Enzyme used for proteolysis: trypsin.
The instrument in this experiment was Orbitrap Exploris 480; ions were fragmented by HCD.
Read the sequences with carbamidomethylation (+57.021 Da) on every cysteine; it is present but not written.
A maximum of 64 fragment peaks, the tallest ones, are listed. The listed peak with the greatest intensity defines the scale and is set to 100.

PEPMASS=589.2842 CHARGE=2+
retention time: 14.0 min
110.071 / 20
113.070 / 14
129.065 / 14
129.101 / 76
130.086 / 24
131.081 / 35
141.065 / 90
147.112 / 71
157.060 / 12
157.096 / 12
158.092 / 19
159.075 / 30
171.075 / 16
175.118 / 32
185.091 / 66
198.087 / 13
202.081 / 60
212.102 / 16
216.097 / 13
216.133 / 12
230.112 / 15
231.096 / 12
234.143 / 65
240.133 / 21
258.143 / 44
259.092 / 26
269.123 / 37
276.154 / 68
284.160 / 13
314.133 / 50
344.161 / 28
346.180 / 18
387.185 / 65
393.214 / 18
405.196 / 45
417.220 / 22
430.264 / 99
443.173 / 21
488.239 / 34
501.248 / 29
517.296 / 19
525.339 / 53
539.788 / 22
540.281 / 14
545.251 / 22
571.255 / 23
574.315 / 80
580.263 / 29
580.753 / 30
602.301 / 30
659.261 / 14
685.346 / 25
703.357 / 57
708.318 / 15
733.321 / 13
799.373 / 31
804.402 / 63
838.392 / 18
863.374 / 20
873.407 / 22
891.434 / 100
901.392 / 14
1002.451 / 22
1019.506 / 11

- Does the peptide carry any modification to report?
  No reportable modification.

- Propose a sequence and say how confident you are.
  GTQSTEGSPVSK - high, 99%

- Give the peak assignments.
  y1 +K: 147.11
y2 +S: 234.14
y4 +PV: 430.26
y5 +S: 517.30
y6 +G: 574.32
y7 +E: 703.36
y8 +T: 804.40
y9 +S: 891.43
b2 +GT: 159.08
y1-H2O: 129.10
y1-NH3: 130.09
y2-H2O: 216.13
y7-H2O: 685.35
y10-H2O^2: 501.25
b2-H2O: 141.07
b3-H2O: 269.12
a2: 131.08
internal SPV: 284.16

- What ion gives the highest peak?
  The peak at m/z 891.434 belongs to y9, i.e. the last 9 residues (STEGSPVSK), charge 1+.

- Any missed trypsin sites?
  None.